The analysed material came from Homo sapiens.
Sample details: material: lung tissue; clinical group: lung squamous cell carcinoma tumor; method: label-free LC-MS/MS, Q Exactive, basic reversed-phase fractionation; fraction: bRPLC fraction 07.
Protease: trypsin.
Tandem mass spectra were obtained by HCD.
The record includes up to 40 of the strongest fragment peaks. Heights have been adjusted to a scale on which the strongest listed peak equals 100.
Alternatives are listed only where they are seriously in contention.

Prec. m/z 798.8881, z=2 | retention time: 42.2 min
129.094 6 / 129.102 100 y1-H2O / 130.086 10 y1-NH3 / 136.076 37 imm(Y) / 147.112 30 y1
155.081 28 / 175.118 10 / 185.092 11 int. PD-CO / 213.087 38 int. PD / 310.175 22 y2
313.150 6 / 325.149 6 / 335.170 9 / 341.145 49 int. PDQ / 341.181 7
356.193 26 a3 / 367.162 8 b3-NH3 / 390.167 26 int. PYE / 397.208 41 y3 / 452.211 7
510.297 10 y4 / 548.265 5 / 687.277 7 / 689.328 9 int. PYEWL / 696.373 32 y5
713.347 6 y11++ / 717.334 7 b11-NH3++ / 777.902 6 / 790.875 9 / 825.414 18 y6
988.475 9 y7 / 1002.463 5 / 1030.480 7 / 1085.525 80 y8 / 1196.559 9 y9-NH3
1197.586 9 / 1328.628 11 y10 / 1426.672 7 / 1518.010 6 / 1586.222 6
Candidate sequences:
1. (carb)-KPDQPYEWLSYK, high, 99%
PTMs: carbamylation on the N-terminus; Calculated mass: 1595.7620 Da; Bonds covered: 10 of 11; Protein's organism: Homo sapiens; Measured neutral mass: 1595.762 Da